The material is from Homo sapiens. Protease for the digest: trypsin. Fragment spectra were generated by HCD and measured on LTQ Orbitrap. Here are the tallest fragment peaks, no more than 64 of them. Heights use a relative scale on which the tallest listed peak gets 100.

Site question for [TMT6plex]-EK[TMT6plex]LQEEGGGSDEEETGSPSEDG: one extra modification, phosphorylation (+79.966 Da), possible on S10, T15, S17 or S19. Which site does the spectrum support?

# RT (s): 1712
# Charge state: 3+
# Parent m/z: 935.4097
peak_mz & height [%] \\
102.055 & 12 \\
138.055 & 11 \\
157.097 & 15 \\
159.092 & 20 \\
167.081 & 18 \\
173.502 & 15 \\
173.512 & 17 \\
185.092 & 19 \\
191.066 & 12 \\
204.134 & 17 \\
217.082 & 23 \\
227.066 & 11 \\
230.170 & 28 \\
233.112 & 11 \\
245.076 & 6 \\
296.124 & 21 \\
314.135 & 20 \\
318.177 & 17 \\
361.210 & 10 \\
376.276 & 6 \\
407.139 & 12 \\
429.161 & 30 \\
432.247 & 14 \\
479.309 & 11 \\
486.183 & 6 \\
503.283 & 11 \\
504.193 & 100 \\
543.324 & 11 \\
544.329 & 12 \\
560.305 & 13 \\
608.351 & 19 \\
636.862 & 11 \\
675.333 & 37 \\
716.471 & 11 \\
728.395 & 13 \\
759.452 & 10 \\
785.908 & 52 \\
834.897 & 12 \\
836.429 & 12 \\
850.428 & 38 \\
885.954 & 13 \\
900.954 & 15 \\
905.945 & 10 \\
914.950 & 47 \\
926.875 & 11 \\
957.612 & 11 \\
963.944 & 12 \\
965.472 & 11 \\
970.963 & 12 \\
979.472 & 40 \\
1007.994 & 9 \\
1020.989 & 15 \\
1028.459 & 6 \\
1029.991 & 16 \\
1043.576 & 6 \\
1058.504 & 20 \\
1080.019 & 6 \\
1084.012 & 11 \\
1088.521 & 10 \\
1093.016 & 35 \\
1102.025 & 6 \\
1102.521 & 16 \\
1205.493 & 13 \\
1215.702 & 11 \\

Ion(s) b11^2 at 834.897, b13^2 at 963.944 and b14^2 at 1028.459: match for S10, no match for T15. Agreement with b11^2 at 834.897, b13^2 at 963.944 and b14^2 at 1028.459 is found for S10 but not for S17. y4 at 407.139, y5 at 504.193 and b13^2 at 963.944: consistent with S10, not with S19. The location is S10: [TMT6plex]-EK[TMT6plex]LQEEGGGS[Phospho]DEEETGSPSEDG.

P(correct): 0.99
Annotated peaks:
Imm-E 102.06
int(SP-28) 157.10
int(SP-18) 167.08
int(SP) 185.09
y2 191.07
int(SE) 217.08
int(DE-18) 227.07
intact tag 230.17
int(DE) 245.08
int(PSE-18) 296.12
int(PSE) 314.14
y4 407.14
int(PSED) 429.16
b4^2 479.31
y5-18 486.18
y5 504.19
b6^2 608.35
b7^2 636.86
b2 716.47
b10-98^2 728.40
b11-98^2 785.91
b11^2 834.90
b12-98^2 850.43
b13-98^2 914.95
b4 957.61
b13^2 963.94
b14-98^2 979.47
b14^2 1028.46
b15-98^2 1029.99
b16-98^2 1058.50
b17-98^2 1102.03
b17-98^2 isotope 1102.52
b6 1215.70